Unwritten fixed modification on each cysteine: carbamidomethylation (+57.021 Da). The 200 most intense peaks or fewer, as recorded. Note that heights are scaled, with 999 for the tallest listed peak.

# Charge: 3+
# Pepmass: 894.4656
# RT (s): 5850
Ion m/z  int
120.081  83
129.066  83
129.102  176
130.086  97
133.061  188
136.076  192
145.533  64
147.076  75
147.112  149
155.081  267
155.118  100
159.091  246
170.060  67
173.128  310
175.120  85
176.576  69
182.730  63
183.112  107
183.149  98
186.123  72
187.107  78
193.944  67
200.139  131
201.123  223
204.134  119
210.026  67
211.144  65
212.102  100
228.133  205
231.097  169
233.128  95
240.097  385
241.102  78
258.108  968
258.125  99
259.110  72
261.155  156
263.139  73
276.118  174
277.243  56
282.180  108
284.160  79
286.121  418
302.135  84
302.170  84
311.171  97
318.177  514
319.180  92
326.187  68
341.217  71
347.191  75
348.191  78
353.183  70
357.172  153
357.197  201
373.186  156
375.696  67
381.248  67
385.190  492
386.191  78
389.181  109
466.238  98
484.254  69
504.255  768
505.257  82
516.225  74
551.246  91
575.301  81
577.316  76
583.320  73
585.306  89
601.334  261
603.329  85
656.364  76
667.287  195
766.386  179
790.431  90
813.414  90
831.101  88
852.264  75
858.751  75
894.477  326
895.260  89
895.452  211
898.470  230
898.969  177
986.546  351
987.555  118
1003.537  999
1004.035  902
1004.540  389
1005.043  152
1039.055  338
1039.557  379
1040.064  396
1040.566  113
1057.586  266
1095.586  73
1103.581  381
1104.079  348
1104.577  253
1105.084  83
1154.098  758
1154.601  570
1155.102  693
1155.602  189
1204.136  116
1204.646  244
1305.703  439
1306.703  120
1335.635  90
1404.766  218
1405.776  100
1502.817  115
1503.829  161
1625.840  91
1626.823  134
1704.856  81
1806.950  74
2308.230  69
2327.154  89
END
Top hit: SSTVTEAPIAVVTSRTSEVYVWGGGK (near certain)
Mods: none
Calculated monoisotopic mass: 2680.3708 Da
Matched intensity: 59%
Bonds covered: 14 of 25
Species: Homo sapiens
Order taken from the database: S1-T3, P8-I9, A10-V11, V12-V19
Labelled peaks: {"147.112": "y1", "204.134": "y2", "261.155": "y3", "318.177": "y4", "504.255": "y5", "603.329": "y6", "766.386": "y7", "813.414": "y15^2", "898.470": "y17^2", "1003.537": "y19^2", "1039.055": "y20^2", "1103.581": "y21^2", "1154.098": "y22^2", "276.118": "b3", "129.102": "y1-18", "130.086": "y1-17", "186.123": "y2-18", "187.107": "y2-17", "258.108": "b3-18", "357.172": "b4-18", "147.076": "a2", "173.128": "TV-28 internal", "183.112": "TV-18 internal", "183.149": "PI-28 internal", "201.123": "TV internal", "211.144": "PI internal", "231.097": "TE internal", "263.139": "VY internal", "282.180": "API internal", "284.160": "TVT-18 internal", "302.135": "TEA internal", "302.170": "TVT internal", "381.248": "PIAV internal", "136.076": "Imm-Y", "159.091": "Imm-W", "259.110": "b3-18 isotope", "319.180": "y4 isotope", "505.257": "y5 isotope", "898.969": "y17^2 isotope", "1004.035": "y19^2 isotope", "1004.540": "y19^2 2nd isotope", "1005.043": "y19^2 3rd isotope", "1039.557": "y20^2 isotope", "1040.064": "y20^2 2nd isotope", "1040.566": "y20^2 3rd isotope", "1104.079": "y21^2 isotope", "1104.577": "y21^2 2nd isotope", "1105.084": "y21^2 3rd isotope", "1154.601": "y22^2 isotope", "1155.102": "y22^2 2nd isotope", "1155.602": "y22^2 3rd isotope"}

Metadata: The material is from Homo sapiens. Experimental condition: strain: hTERT ipn02.3 2lambda Schwann cell line; material: cultured Schwann cells; genotype: NF2 knockout; clone: NF2 knockout clone 3; medium: DMEM with 10% fetal bovine serum; extract: multiplexed kinase inhibitor bead (MIB) enrichment. The digest was prepared with trypsin. MS instrument: Q Exactive HF | fragmentation: HCD.